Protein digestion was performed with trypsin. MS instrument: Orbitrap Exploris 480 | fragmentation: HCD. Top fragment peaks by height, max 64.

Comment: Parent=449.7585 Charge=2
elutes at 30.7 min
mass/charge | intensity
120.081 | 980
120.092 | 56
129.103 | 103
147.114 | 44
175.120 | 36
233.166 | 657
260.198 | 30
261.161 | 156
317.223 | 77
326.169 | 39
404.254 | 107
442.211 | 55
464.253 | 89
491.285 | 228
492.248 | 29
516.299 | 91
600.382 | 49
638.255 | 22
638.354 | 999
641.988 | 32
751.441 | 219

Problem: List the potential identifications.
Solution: FLFSSGLK
How sure: 0.99
Next best: nothing close

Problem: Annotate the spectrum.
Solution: 147.114 [y1], 260.198 [y2], 317.223 [y3], 404.254 [y4], 491.285 [y5], 638.354 [y6], 751.441 [y7], 261.161 [b2], 129.103 [y1-H2O], 233.166 [a2], 120.081 [imm(F)]

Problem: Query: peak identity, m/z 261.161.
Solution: m/z: 261.161 | Ion: b2 | Description: the first 2 residues (FL), charge 1+

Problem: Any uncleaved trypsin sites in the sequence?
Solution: None present.

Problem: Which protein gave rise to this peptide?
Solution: diguanylate cyclase (C3Y92_19790, A0A4P6HV18, Solidesulfovibrio carbinolicus), residues 377 to 384.

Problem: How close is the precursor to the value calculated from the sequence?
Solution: Theoretical m/z 449.7553; mass error +7.2 ppm.